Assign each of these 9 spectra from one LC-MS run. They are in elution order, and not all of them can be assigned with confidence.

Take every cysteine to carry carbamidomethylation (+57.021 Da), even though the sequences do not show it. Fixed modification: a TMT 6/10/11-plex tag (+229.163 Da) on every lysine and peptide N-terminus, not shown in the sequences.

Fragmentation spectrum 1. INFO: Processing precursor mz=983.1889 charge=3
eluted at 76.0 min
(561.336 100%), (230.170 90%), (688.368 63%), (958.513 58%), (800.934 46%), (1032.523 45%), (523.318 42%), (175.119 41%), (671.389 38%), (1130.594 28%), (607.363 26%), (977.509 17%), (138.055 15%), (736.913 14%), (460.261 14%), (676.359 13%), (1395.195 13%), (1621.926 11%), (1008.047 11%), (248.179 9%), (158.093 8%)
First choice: TEIDKPAQMQVTDVQEN[Deamidated]SISVR, 0.99
PTMs: deamidation on N17; Intensity explained: 93%; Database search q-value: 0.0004; Protein: Fibronectin (FN1, A0ABI7ZUC0)
Assignments: [(158.093, "y1-NH3"), (175.119, "y1"), (230.170, "tag ion"), (460.261, "b2"), (523.318, "b5(2+)"), (561.336, "y5"), (607.363, "b7(2+)"), (671.389, "b8(2+)"), (676.359, "y6"), (688.368, "b4"), (736.913, "b9(2+)"), (800.934, "b10(2+)"), (958.513, "b13(2+)"), (977.509, "parent-NH3(3+)"), (1008.047, "b14(2+)"), (1032.523, "y9"), (1130.594, "y18(2+)")]

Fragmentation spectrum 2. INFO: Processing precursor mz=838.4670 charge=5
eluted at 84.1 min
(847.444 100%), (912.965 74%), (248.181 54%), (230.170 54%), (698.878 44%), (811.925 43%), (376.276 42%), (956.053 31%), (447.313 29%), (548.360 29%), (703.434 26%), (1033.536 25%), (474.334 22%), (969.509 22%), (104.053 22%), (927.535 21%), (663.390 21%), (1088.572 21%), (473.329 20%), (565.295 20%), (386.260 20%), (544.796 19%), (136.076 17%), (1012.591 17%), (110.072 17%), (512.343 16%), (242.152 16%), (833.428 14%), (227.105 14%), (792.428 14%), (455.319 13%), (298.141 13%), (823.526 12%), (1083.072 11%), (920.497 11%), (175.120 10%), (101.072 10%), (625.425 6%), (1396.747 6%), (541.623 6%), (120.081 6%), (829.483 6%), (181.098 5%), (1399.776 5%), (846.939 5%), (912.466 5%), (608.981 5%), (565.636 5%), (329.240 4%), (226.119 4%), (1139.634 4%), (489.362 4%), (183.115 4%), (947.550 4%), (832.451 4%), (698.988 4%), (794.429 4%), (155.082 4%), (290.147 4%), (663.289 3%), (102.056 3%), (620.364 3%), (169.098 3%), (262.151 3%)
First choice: ARVHVSEEGAEPEAMLQVLGPKPTLPAGAEDTAK selected as M+2, 0.90
PTMs: only the fixed ones; Intensity explained: 38%; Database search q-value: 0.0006; Protein: Gelsolin (GSN, A0ABI7X3H6)
Assignments: [(101.072, "immonium Q"), (102.056, "immonium E"), (104.053, "immonium M"), (110.072, "immonium H"), (226.119, "PAG internal"), (230.170, "tag ion"), (298.141, "AEP internal"), (376.276, "y1"), (447.313, "y2"), (512.343, "GPK internal"), (544.796, "y9(2+)"), (548.360, "y3"), (625.425, "LGPK internal"), (663.390, "y4"), (792.428, "y5"), (920.497, "y7"), (927.535, "y14(2+)"), (947.550, "y15-NH3(2+)"), (956.053, "y15(2+)"), (1012.591, "y16(2+)"), (1088.572, "y9"), (1399.776, "y12")]

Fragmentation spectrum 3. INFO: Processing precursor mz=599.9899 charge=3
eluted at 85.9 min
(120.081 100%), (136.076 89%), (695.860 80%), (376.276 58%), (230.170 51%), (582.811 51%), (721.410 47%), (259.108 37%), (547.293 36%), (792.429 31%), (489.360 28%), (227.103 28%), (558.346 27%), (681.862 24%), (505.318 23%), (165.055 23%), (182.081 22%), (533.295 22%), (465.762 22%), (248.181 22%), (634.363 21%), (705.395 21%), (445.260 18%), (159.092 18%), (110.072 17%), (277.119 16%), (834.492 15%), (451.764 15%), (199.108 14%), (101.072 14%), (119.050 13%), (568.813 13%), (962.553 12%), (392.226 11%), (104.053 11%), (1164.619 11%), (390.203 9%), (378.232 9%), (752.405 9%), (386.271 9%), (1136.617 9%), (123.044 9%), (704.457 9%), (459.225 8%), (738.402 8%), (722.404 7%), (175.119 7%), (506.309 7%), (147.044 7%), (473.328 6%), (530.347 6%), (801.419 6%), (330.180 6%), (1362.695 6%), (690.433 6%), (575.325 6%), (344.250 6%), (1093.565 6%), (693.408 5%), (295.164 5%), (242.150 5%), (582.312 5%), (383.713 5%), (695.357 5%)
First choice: RHPYFYAPELLY, 0.99
PTMs: only the fixed ones; Intensity explained: 48%; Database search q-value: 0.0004
Assignments: [(110.072, "immonium H"), (120.081, "immonium F"), (136.076, "immonium Y"), (182.081, "y1"), (199.108, "PE-CO internal"), (227.103, "PE internal"), (230.170, "tag ion"), (295.164, "y2"), (383.713, "b4-NH3(2+)"), (386.271, "b1"), (392.226, "b4(2+)"), (465.762, "b5(2+)"), (505.318, "b2-H2O"), (506.309, "b2-NH3"), (547.293, "b6(2+)"), (582.811, "b7(2+)"), (695.860, "b9(2+)"), (752.405, "b10(2+)"), (1093.565, "b6"), (1136.617, "a7"), (1164.619, "b7")]

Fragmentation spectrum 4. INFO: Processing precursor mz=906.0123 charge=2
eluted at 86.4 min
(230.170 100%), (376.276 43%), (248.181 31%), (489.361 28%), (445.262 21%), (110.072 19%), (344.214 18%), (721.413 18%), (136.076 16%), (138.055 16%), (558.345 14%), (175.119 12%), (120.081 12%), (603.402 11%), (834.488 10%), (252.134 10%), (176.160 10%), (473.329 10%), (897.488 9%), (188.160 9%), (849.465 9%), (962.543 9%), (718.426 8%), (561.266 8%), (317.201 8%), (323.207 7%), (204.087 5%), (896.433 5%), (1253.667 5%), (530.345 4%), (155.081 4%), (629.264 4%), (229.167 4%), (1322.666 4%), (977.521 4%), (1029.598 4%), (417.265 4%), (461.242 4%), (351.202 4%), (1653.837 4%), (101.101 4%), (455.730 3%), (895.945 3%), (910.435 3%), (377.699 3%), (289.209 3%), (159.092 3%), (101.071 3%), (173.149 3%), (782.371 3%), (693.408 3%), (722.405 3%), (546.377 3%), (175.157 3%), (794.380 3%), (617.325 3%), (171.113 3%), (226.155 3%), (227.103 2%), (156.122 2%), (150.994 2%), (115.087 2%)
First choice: NTLYLQMN[Deamidated]NLK, 0.95
PTMs: deamidation on N8; Intensity explained: 58%; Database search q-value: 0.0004
Assignments: [(101.071, "immonium Q"), (136.076, "immonium Y"), (230.170, "tag ion"), (344.214, "b1"), (376.276, "y1"), (417.265, "a2"), (445.262, "b2"), (489.361, "y2"), (530.345, "a3"), (558.345, "b3"), (603.402, "y3"), (693.408, "a4"), (718.426, "y4"), (721.413, "b4"), (834.488, "b5"), (849.465, "y5"), (897.488, "parent-NH3(2+)"), (962.543, "b6"), (977.521, "y6"), (1253.667, "y8"), (1322.666, "b9")]

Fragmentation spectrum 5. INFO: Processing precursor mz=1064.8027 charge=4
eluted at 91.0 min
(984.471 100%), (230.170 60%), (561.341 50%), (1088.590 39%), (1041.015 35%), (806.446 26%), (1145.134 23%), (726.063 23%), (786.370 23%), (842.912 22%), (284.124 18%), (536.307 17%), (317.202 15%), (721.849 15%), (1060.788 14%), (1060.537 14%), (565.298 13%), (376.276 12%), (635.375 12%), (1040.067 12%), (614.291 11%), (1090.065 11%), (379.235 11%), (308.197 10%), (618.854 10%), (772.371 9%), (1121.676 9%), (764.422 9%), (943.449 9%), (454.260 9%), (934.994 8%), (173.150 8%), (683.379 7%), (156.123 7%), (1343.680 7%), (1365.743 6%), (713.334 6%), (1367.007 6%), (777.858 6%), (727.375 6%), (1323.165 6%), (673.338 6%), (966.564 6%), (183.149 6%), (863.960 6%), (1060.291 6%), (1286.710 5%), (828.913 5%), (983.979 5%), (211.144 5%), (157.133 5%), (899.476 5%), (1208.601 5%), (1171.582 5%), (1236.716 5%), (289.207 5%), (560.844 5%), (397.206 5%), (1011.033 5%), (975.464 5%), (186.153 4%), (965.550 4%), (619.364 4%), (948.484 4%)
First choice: SHCISEVERDELPADLPPLAADFVEDKEVCK, 0.75
Assignments: [(183.149, "LP-CO internal"), (211.144, "LP internal"), (230.170, "tag ion"), (284.124, "PAD internal"), (289.207, "a1"), (308.197, "LPP internal"), (317.202, "b1"), (376.276, "y1"), (379.235, "PPLA internal"), (397.206, "LPAD internal"), (454.260, "b2"), (536.307, "y2"), (561.341, "y5(2+)"), (565.298, "PPLAAD internal"), (614.291, "b3"), (618.854, "y6(2+)"), (635.375, "y3"), (683.379, "y7(2+)"), (713.334, "b10-NH3(2+)"), (721.849, "b10(2+)"), (726.063, "y15(3+)"), (727.375, "b4"), (764.422, "y4"), (777.858, "b11-NH3(2+)"), (786.370, "b11(2+)"), (806.446, "y9(2+)"), (842.912, "b12(2+)"), (863.960, "y10(2+)"), (899.476, "y11(2+)"), (934.994, "y12(2+)"), (943.449, "b6"), (975.464, "b15-H2O(2+)"), (984.471, "b15(2+)"), (1040.067, "y14(2+)"), (1041.015, "b16(2+)"), (1060.291, "parent-H2O(4+)"), (1060.537, "parent-NH3(4+)"), (1060.788, "parent-NH3(4+) M+1"), (1088.590, "y15(2+)"), (1121.676, "y5"), (1145.134, "y16(2+)"), (1236.716, "y6"), (1323.165, "b22(2+)"), (1365.743, "y7")]

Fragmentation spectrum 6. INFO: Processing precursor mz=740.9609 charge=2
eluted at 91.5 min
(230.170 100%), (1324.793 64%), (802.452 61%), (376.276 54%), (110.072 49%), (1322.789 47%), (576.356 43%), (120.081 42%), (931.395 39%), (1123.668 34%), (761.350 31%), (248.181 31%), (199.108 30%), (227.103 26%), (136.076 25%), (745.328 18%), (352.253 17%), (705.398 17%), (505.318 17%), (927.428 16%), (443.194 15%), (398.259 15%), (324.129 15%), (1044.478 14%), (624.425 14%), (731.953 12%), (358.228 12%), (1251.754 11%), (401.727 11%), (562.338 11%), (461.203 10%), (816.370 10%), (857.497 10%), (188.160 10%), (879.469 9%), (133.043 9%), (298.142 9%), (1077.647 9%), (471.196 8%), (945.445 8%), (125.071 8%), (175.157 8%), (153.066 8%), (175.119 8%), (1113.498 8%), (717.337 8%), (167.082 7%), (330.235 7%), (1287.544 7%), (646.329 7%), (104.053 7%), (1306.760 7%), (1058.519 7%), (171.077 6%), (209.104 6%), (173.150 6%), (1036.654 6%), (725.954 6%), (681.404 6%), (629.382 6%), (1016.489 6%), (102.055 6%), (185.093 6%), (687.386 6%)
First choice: QSALVELLK plus a sodium ion in place of a proton (+21.982 Da), site not determined, 0.35
Assignments: [(230.170, "tag ion"), (330.235, "a1"), (358.228, "b1"), (376.276, "y1"), (562.338, "y8(2+)"), (629.382, "b4"), (731.953, "parent-H2O(2+)"), (879.469, "b6"), (1036.654, "y7"), (1123.668, "y8")]

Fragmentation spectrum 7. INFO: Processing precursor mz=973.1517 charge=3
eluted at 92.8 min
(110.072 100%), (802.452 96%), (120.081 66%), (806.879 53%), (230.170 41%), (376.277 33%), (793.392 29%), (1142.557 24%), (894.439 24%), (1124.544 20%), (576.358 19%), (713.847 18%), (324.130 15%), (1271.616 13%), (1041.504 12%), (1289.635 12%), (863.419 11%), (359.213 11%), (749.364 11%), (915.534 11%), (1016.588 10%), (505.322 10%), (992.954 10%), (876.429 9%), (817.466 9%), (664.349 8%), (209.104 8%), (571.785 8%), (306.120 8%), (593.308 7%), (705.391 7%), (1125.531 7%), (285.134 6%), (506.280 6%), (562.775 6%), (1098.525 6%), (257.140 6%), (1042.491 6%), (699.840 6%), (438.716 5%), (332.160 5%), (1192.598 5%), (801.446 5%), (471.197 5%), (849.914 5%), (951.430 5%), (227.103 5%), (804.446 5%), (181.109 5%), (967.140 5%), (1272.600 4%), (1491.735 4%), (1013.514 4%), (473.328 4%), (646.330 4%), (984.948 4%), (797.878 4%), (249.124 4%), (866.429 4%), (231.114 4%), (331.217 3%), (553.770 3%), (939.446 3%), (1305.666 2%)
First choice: not identified

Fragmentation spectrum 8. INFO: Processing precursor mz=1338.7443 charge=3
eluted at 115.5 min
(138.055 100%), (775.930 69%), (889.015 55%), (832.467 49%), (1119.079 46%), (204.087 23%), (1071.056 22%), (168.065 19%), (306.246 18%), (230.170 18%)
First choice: VLENTFRPQVHLLPPPSEELALNELVSLTCLVR selected as M+1, 0.55
Assignments: [(230.170, "tag ion"), (775.930, "b11(2+)"), (832.467, "b12(2+)"), (889.015, "b13(2+)"), (1119.079, "y20(2+)")]

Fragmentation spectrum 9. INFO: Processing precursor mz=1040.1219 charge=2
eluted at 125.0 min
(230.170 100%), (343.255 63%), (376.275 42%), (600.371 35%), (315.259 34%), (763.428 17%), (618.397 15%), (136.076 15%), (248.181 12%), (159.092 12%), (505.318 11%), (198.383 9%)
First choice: LWAYLTIEQLLEK selected as M+1, 0.99
PTMs: only the fixed ones; Intensity explained: 94%; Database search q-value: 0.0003; Protein: Inter-alpha-trypsin inhibitor heavy chain H3 (ITIH3, A0ABI8ADJ3)
Assignments: [(136.076, "immonium Y"), (159.092, "immonium W"), (230.170, "tag ion"), (315.259, "a1"), (343.255, "b1"), (376.275, "y1"), (505.318, "y2"), (600.371, "b3"), (618.397, "y3"), (763.428, "b4")]

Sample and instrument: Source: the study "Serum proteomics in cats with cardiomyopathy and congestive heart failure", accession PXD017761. The sample analysed here came from Felis catus. Recorded for this sample: material: serum. The sample was digested using trypsin. The instrument was Q Exactive.